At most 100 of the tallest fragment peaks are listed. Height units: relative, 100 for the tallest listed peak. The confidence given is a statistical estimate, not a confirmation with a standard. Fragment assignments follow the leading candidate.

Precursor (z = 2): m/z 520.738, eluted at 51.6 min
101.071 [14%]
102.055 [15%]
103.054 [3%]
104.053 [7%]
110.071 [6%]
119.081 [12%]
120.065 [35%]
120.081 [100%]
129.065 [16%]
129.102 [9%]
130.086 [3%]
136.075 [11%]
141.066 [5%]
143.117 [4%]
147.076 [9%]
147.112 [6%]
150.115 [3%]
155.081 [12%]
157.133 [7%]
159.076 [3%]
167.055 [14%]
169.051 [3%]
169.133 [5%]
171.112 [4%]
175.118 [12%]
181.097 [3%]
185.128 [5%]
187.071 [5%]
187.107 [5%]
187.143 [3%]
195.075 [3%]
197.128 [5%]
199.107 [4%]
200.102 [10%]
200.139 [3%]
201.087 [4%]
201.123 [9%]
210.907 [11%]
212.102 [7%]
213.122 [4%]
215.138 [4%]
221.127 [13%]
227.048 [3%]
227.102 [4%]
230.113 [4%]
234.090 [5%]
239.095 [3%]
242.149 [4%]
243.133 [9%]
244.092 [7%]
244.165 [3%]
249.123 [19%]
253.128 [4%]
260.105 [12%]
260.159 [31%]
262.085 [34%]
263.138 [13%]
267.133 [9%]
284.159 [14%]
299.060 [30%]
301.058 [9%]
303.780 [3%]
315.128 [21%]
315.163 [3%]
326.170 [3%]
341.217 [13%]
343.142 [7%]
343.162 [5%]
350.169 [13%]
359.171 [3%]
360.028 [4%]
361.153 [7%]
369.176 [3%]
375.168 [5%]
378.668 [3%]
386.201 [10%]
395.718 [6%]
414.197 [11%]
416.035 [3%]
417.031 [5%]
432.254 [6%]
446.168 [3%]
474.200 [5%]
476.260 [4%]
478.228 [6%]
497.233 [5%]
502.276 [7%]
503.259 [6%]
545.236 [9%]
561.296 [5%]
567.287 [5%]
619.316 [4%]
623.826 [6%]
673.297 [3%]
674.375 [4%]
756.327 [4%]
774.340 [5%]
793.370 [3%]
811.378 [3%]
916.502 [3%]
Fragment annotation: {"a2": 101.071, "y1-18": 102.055, "imm M": 104.053, "y1": 120.065, "imm F": 120.081, "b2": 129.065, "b3": 200.102, "internal-GAD": 244.092, "y2-18": 249.123, "y2": 267.133, "b4": 315.128, "internal-MQT-18": 343.142, "internal-GADV": 343.162, "y3-18": 350.169, "internal-VMQ": 359.171, "internal-MQT": 361.153, "a5": 386.201, "b5": 414.197, "internal-DVMQ": 474.200, "y4-18": 478.228, "b6": 545.236, "b7": 673.297, "b8-18": 756.327, "b8": 774.340}
Best match: AGADVMQTFT
Match probability: 0.99
Alternatives: -
Monoisotopic mass: 1039.4644 Da
Share of listed intensity explained: 40%
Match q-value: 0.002
Neutral mass: 1039.461 Da
Cleavage: one end was not made by the enzyme
Order not shown by the fragments: A1-G2

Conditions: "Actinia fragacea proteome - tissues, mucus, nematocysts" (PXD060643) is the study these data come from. The sample comes from Actinia fragacea. The peptides come from proteins digested with trypsin. Acquisition details: instrument Q Exactive HF, fragmentation HCD.